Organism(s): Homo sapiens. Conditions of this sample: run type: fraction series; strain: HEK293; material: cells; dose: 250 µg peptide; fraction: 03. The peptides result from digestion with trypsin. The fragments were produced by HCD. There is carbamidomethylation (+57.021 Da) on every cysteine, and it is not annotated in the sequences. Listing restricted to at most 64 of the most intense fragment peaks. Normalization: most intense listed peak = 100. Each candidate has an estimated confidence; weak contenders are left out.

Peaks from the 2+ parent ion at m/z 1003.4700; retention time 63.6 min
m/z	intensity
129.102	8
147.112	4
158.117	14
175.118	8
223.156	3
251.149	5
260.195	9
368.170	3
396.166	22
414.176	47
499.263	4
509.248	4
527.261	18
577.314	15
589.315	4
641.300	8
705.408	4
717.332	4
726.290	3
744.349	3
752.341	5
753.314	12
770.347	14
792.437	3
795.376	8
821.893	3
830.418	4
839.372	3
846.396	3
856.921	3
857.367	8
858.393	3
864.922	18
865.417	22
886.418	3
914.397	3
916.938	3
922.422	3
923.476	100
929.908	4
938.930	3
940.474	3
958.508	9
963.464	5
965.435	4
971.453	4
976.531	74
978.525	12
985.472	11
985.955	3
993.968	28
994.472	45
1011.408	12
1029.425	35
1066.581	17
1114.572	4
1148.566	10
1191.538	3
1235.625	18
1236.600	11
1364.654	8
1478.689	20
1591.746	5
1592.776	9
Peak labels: 147.112 y1; 260.195 y2; 577.314 y5; 705.408 y6; 792.437 y7; 976.531 y9; 1148.566 y11; 1235.625 y12; 1364.654 y13; 1478.689 y14; 864.922 y16 2+; 414.176 b3; 527.261 b4; 641.300 b5; 770.347 b6; 857.367 b7; 914.397 b8; 1029.425 b9; 929.908 b17 2+; 129.102 y1-H2O; 958.508 y9-H2O; 396.166 b3-H2O; 509.248 b4-H2O; 752.341 b6-H2O; 753.314 b6-NH3; 839.372 b7-H2O; 1011.408 b9-H2O; 499.263 a4; 993.968 parent-H2O 2+; 994.472 parent-NH3 2+; 223.156 int(HL-CO); 251.149 int(HL); 865.417 y16 2+ M+1
Candidate: EFHLNESGDPSSKSTEIK picked at isotope +1
Confidence: 0.90
Modified residues: none; Chemical formula: C85H133N23O33; Calculated mass: 2003.9436 Da; Share of listed intensity explained: 66%; Cleavages seen: 13 of 17; Protein: Protein SET (SET, Q01105); Position in protein: 155-172; Taxon: Homo sapiens; Measured neutral mass: 2004.925 Da (M+1 peak)